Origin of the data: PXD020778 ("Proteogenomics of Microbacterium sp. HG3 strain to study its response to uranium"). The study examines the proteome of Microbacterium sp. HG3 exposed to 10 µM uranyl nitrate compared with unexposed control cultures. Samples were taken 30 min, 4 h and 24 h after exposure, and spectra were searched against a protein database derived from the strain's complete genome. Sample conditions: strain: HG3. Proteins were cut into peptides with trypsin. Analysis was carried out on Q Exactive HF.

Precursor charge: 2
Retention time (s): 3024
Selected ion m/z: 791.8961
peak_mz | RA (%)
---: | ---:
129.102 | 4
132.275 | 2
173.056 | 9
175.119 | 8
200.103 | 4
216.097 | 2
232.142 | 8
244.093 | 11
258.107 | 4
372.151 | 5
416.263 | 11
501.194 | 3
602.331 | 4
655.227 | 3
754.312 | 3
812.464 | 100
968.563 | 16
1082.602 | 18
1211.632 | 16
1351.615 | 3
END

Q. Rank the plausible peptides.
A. {"DGAQENGVPIADAVAR": 0.99}

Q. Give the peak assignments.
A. 173.056 b(2)+, 175.119 y(1)+, 200.103 int AQ, 216.097 a(3)+, 244.093 b(3)+, 258.107 int QE, 372.151 b(4)+, 416.263 y(4)+, 501.194 b(5)+, 602.331 y(6)+, 655.227 b(7)-NH3+, 754.312 b(8)-NH3+, 812.464 y(8)+, 968.563 y(10)+, 1082.602 y(11)+, 1211.632 y(12)+

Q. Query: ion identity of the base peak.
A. It is y(8)+ at m/z 812.464: the last 8 residues (PIADAVAR), charge 1+.

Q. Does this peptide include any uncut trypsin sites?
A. No site was missed.

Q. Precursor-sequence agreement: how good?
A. Calc. m/z 791.8946, error +1.9 ppm.

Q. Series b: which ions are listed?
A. b2, b3, b4 and b5.